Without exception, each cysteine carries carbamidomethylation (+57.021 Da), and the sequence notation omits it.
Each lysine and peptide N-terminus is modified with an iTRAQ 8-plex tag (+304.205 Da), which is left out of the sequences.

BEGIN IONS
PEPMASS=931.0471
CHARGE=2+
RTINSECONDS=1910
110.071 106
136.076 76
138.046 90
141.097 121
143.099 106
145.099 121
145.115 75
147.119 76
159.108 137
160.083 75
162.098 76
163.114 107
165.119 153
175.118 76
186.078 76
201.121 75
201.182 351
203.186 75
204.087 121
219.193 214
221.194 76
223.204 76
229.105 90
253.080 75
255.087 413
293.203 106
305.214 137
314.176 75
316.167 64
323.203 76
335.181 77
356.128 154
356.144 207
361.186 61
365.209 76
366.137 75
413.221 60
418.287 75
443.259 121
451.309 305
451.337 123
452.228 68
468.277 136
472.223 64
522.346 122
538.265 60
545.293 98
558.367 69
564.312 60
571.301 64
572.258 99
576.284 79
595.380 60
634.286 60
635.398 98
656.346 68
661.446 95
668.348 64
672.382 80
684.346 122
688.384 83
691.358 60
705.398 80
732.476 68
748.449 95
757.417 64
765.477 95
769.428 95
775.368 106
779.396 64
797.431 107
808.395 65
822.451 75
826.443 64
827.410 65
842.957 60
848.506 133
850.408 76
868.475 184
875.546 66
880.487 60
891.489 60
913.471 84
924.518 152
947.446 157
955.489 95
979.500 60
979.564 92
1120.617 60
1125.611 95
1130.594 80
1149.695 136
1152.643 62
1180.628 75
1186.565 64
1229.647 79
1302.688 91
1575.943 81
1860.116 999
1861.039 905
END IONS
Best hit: YTDIASLGTLAK (90%)
Elemental formula: C70[13C]14H141N19[15N]2O25
Calculated monoisotopic mass: 1860.0818 Da
Matched intensity: 12%
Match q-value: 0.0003
Measured neutral mass: 1860.080 Da
Order not shown by the fragments: T2-D3, L7-G8, T9-L10
Fragment annotation:
immonium Y	136.076
whole tag	305.214
y1	451.309
b1	468.277
y2	522.346
a3	656.346
b3	684.346
b4	797.431
b5	868.475
b6	955.489
b8	1125.611

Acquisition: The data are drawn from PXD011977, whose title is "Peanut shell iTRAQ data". Organism(s): Arachis hypogaea. Peptides were generated by digestion with trypsin. The data come from TripleTOF 5600.